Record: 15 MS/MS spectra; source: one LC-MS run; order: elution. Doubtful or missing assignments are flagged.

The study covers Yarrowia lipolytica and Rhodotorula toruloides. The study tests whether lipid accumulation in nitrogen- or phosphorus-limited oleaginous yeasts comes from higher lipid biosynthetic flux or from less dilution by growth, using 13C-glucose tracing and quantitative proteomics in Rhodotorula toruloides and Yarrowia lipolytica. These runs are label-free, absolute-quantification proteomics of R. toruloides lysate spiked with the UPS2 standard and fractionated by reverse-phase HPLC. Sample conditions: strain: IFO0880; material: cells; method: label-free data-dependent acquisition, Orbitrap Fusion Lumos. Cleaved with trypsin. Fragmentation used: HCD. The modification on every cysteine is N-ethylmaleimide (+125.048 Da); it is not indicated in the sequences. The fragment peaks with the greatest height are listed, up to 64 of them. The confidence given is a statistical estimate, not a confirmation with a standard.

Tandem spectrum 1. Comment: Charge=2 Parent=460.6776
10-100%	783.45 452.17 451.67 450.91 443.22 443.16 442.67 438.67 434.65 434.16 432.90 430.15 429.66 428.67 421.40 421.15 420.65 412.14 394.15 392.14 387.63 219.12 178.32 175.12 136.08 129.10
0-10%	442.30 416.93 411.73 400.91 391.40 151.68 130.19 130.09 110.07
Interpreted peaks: none
Suggested sequence: unknown

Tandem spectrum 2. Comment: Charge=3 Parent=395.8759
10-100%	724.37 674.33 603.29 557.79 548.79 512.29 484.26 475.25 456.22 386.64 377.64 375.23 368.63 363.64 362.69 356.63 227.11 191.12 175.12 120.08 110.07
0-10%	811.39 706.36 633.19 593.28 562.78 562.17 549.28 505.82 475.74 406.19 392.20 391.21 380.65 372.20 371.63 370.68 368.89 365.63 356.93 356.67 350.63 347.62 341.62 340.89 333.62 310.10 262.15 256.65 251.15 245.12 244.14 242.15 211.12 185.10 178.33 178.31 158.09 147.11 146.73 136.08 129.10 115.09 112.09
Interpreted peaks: 175.12 (y1+ +R); 262.15 (y2+ +S); 375.23 (y3+ +L); 512.29 (y4+ +H); 256.65 (y4++); 724.37 (y6+ +PD); 362.69 (y6++); 484.26 (y8++ +SR); 557.79 (y9++ +F); 372.20 (y9+++); 674.33 (b6+); 811.39 (b7+ +H); 406.19 (b7++); 158.09 (y1-NH3+); 244.14 (y2-H2O+); 245.12 (y2-NH3+); 706.36 (y6-H2O+); 475.25 (y8-H2O++); 475.74 (y8-NH3++); 548.79 (y9-H2O++); 549.28 (y9-NH3++); 191.12 (a2+); 251.15 (internal HL); 391.21 (internal FSR); 456.22 (internal SRPD); 110.07 (immonium H); 112.09 (immonium R-NH3); 120.08 (immonium F)
Suggested sequence: AFSRPDHLSR [95%]

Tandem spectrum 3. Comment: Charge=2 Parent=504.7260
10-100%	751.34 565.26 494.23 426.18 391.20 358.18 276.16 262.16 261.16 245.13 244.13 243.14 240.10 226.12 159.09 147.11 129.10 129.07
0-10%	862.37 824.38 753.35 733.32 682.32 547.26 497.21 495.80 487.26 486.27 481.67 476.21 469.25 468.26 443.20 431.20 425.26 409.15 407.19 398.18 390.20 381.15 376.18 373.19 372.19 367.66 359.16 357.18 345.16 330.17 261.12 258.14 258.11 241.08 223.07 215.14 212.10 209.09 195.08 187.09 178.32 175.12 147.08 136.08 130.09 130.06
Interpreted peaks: 147.11 (y1+ +K); 276.16 (y2+ +E); 407.19 (y3+ +M); 494.23 (y4+ +S); 565.26 (y5+ +A); 751.34 (y6+ +W); 258.11 (b2+ +EQ); 129.10 (y1-H2O+); 130.09 (y1-NH3+); 258.14 (y2-H2O+); 476.21 (y4-H2O+); 547.26 (y5-H2O+); 367.66 (y6-NH3++); 431.20 (y7-H2O++); 240.10 (b2-H2O+); 241.08 (b2-NH3+); 426.18 (b3-H2O+); 497.21 (b4-H2O+); 345.16 (internal WAS); 159.09 (immonium W)
Suggested sequence: EQWASMEK [99%]

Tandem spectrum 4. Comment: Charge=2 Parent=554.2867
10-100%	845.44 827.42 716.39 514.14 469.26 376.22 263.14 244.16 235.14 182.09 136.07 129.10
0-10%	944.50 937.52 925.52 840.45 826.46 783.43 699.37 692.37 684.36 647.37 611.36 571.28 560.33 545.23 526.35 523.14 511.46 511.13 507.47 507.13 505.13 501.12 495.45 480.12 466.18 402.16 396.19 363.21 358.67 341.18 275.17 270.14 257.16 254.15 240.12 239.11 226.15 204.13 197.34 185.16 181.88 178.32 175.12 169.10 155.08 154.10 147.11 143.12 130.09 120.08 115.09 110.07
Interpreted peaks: 175.12 (y1+ +R); 716.39 (y6+); 845.44 (y7+ +E); 944.50 (y8+ +V); 263.14 (b2+ +YV); 827.42 (y7-H2O+); 235.14 (a2+); 136.07 (immonium Y)
Suggested sequence: YVEAEVELR [55%]; or something unlisted [45%]

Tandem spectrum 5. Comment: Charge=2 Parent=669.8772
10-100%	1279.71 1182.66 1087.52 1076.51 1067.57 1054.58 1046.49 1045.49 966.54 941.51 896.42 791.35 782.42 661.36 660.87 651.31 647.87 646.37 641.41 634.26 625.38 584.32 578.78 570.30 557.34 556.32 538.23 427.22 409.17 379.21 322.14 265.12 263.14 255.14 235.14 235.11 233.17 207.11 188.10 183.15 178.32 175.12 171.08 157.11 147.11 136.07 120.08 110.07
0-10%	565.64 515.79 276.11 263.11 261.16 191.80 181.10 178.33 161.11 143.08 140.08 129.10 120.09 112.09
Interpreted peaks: 175.12 (y1+ +R); 557.34 (y5+); 941.51 (y9+); 1054.58 (y10+ +L); 1182.66 (y11+ +Q); 782.42 (b7+); 966.54 (b9+ +AL); 1067.57 (b10+ +T); 157.11 (y1-H2O+); 255.14 (y2-NH3+); 660.87 (prec-H2O++); 661.36 (prec-NH3++); 112.09 (immonium R-NH3)
Suggested sequence: RQLPASEALTPR [95%]

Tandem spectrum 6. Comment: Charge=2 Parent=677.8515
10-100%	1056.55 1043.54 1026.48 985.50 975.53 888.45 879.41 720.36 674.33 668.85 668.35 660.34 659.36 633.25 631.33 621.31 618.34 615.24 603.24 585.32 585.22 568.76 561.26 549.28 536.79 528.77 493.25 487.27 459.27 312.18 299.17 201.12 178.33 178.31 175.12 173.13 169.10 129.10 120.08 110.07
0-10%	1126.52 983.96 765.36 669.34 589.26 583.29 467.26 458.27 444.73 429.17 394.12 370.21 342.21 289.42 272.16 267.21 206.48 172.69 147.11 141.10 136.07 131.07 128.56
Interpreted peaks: none
Suggested sequence: unknown

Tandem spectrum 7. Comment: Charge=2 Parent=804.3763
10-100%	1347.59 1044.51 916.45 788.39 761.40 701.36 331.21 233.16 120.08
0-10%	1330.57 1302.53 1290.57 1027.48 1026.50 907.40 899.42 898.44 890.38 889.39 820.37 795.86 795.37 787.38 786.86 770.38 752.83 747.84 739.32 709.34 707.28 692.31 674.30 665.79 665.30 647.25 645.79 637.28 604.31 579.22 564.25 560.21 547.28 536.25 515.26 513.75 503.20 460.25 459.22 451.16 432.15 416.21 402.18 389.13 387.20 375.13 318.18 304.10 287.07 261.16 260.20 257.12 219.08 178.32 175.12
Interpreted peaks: 175.12 (y1+ +R); 1290.57 (y10+); 645.79 (y10++); 1347.59 (y11+ +G); 674.30 (y11++); 747.84 (y12++ +F); 261.16 (b2+ +LF); 318.18 (b3+ +G); 637.28 (y10-NH3++); 1330.57 (y11-NH3+); 665.30 (y11-H2O++); 665.79 (y11-NH3++); 739.32 (y12-NH3++); 233.16 (a2+); 795.37 (prec-H2O++); 795.86 (prec-NH3++); 120.08 (immonium F)
Suggested sequence: LFGGETREDCTVR [70%]; or something unlisted [30%]

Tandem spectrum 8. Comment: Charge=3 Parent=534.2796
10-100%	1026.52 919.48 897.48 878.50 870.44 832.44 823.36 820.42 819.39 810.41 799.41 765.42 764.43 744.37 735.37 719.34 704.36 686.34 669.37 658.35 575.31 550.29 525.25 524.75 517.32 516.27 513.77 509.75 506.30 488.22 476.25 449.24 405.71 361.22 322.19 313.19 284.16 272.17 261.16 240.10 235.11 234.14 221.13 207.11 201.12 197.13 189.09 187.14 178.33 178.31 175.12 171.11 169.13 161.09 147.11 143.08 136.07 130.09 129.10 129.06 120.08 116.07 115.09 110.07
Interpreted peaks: 175.12 (y1+ +R); 361.22 (y3+ +VS); 476.25 (y4+ +D); 575.31 (y5+ +V); 704.36 (y6+ +E); 819.39 (y7+ +D); 658.35 (y11++); 744.37 (y13++ +GD); 171.11 (b2+ +LG); 669.37 (b6+); 897.48 (b8+ +LD); 449.24 (b8++); 1026.52 (b9+ +E); 513.77 (b9++); 735.37 (y13-H2O++); 764.43 (b7-H2O+); 765.42 (b7-NH3+)
Suggested sequence: LGDRLNLDEVDVSR [99%]

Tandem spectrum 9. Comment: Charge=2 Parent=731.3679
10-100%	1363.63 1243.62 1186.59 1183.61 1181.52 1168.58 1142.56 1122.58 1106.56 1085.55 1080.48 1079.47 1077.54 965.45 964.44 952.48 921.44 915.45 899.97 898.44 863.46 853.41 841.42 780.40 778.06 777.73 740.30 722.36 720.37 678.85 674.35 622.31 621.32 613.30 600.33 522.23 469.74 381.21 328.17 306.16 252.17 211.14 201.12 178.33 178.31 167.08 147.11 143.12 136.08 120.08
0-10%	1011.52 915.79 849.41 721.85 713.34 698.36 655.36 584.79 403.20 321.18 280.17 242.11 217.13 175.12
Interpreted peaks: none
Suggested sequence: no peptide assigned

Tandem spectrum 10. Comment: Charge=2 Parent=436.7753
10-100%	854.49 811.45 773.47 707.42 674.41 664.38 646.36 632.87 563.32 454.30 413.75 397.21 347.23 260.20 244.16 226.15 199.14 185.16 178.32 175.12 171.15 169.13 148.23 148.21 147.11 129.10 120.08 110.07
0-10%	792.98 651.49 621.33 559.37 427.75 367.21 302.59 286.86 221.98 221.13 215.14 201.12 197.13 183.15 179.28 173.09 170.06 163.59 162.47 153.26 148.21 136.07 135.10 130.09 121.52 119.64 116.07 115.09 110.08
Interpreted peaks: 147.11 (y1+ +K); 260.20 (y2+ +L); 347.23 (y3+ +S); 559.37 (y5+ +LV); 674.41 (y6+ +D); 773.47 (y7+ +V); 199.14 (b2+ +VV); 129.10 (y1-H2O+); 130.09 (y1-NH3+); 215.14 (y4-NH3++); 171.15 (a2+)
Suggested sequence: VVDLVSLK [95%]

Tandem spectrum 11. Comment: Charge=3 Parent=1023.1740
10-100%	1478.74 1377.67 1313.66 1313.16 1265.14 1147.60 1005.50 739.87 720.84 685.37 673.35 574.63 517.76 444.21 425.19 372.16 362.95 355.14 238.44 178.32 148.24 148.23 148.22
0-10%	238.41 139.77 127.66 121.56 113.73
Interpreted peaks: 1478.74 (y16+); 739.87 (y16++); 1313.16 (y28++); 372.16 (b3+ +QWG); 355.14 (b3-NH3+); 425.19 (b4-H2O+); 1313.66 (y28++ 13C)
Suggested sequence: QWGAPPTGPAAHASFIPPGANGQATPTGPASR [60%]; or something unlisted [40%]

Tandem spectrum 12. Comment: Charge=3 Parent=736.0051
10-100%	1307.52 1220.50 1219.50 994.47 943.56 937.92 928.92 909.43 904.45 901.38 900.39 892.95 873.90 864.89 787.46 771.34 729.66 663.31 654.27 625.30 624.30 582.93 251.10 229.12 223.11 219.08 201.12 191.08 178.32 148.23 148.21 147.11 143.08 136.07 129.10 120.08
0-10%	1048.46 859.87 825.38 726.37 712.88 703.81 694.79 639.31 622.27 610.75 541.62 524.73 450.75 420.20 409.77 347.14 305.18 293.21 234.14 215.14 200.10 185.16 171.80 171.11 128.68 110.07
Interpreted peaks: 147.11 (y1+ +K); 825.38 (y15++); 873.90 (y16++ +P); 909.43 (y17++ +A); 937.92 (y18++ +G); 994.47 (y19++ +I); 219.08 (b2+ +SM); 864.89 (b17++); 129.10 (y1-H2O+); 928.92 (y18-H2O++); 191.08 (a2+); 110.07 (immonium H); 120.08 (immonium F)
Suggested sequence: SMIGAPTGFSHVAHMGFDSEK [90%]

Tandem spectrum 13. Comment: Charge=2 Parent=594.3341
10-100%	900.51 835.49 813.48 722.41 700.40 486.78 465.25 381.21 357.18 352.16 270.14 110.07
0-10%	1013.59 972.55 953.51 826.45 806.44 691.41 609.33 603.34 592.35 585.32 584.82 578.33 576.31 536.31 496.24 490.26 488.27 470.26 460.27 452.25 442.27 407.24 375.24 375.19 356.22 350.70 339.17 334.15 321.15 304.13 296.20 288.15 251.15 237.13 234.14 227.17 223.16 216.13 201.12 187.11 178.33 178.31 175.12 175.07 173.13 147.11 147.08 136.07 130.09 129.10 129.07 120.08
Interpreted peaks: none
Suggested sequence: no confident match
Part of the spectrum fits: DVHILLDFSK (2+), giving 147.11 (y1+); 234.14 (y2+); 352.16 (b3+); 381.21 (y3+); 465.25 (b4+); 496.24 (y4+); 578.33 (b5+); 609.33 (y5+); 691.41 (b6+); 722.41 (y6+); 806.44 (b7+); 835.49 (y7+); 953.51 (b8+); 972.55 (y8+)

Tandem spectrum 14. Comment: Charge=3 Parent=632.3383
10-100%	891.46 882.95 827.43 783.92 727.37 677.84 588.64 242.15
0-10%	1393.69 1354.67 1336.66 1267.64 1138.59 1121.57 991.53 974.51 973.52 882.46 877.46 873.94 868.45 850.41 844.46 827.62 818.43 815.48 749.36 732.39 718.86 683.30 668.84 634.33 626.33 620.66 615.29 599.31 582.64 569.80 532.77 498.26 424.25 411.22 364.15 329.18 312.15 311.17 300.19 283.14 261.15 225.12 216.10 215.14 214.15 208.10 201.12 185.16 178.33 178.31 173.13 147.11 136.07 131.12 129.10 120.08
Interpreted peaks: 147.11 (y1+ +K); 261.15 (y2+ +N); 1354.67 (y11+); 677.84 (y11++); 727.37 (y12++ +V); 783.92 (y13++ +I); 827.43 (y14++ +S); 242.15 (b3+ +GLA); 329.18 (b4+ +S); 129.10 (y1-H2O+); 1336.66 (y11-H2O+); 668.84 (y11-H2O++); 718.86 (y12-NH3++); 818.43 (y14-H2O++); 311.17 (b4-H2O+); 424.25 (b5-H2O+); 214.15 (a3+); 626.33 (prec-H2O+++); 173.13 (internal SI-CO); 201.12 (internal SI); 300.19 (internal SIV); 136.07 (immonium Y)
Suggested sequence: GLASIVVKDSVMRDYNK [90%]

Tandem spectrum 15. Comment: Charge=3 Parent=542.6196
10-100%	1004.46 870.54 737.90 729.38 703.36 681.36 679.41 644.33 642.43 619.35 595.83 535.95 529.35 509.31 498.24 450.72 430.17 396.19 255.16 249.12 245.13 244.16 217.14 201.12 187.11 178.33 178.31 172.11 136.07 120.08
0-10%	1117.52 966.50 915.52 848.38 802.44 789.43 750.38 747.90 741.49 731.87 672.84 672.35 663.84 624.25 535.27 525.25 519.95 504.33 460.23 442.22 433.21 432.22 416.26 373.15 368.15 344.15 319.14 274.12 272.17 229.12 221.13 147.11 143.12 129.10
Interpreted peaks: none
Suggested sequence: unassigned